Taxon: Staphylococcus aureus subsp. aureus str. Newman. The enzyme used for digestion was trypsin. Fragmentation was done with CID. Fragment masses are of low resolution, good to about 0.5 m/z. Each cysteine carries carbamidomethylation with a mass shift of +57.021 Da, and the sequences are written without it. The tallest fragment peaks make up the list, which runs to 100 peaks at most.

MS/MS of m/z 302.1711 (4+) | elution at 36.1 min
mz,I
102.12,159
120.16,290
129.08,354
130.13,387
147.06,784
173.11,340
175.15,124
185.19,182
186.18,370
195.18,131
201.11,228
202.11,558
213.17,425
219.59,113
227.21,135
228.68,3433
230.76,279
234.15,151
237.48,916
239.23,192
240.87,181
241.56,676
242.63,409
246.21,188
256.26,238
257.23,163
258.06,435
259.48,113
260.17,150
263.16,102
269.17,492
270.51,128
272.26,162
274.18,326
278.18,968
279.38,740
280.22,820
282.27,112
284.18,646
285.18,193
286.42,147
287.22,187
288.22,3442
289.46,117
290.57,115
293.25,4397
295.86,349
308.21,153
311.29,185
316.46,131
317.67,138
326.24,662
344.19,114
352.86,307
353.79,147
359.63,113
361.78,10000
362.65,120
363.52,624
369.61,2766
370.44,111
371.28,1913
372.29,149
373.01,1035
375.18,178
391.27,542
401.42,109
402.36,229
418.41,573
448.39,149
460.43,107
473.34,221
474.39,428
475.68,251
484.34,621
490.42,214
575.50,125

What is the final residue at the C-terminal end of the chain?
Lysine, i.e. K.

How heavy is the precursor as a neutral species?
Computed: 1204.655 Da. Method: (m/z − 1.00728) × 4.

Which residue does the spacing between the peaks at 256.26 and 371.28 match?
The two peaks differ by 115.02; this matches aspartate (D), residue mass 115.03.

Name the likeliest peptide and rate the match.
VRDLFDNAKK - 0.99

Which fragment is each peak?
y1 at 147.06, y5 2+ at 288.22, y6 2+ at 361.78, y7 2+ at 418.41, y9 3+ at 369.61, b2 at 256.26, b3 at 371.28, b4 at 484.34, F immonium at 120.16, b3 13C at 372.29

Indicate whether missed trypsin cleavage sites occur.
Cleavage was missed after R2 and K9, for a total of 2.

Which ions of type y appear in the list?
y1, y5, y6, y7 and y9.

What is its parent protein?
ATP-dependent zinc metalloprotease FtsH (ftsH, A0A0H3KEJ6), residues 246 to 255.